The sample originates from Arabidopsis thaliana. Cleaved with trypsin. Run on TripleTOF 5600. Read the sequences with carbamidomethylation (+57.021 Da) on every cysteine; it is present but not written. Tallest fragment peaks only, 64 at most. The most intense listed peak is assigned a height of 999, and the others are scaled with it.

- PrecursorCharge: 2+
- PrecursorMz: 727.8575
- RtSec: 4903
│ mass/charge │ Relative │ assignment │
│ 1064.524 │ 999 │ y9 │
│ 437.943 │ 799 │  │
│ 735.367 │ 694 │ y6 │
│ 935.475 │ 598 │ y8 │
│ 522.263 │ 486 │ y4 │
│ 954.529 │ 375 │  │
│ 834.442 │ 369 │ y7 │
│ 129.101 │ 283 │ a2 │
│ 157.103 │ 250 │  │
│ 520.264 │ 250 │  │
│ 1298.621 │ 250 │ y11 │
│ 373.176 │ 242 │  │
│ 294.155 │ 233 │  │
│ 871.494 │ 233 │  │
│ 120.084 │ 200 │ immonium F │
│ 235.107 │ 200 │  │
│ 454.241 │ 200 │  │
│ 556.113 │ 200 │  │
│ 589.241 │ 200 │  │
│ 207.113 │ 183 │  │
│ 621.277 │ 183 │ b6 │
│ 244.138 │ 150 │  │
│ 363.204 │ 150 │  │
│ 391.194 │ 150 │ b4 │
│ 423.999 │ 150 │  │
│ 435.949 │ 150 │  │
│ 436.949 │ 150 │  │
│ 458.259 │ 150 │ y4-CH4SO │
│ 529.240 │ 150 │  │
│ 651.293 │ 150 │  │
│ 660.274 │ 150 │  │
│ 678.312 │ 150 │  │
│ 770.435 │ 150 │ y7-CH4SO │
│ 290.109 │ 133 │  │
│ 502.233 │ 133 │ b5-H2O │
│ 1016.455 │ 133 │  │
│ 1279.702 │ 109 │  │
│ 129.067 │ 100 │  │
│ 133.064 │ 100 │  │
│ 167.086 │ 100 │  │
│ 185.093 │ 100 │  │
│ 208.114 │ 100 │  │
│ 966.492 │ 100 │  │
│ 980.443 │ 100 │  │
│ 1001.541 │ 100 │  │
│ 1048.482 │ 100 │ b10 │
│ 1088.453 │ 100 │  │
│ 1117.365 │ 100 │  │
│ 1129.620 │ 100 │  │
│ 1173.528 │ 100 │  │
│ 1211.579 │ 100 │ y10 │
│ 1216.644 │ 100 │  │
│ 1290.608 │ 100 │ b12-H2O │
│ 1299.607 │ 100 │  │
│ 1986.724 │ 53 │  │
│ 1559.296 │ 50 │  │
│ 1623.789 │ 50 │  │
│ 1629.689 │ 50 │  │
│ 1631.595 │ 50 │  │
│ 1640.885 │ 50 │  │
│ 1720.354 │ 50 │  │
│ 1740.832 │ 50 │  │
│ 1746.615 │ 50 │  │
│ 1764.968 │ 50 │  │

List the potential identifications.
GVSFETVNVDLM[Oxidation]K (confidence 0.90)

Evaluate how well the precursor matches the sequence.
Expected m/z 727.8634; deviation -8.1 ppm.

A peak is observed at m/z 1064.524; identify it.
At m/z 1064.524: y9, corresponding to the last 9 residues (ETVNVDLMK), charge 1+.

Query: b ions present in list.
b4, b6 and b10.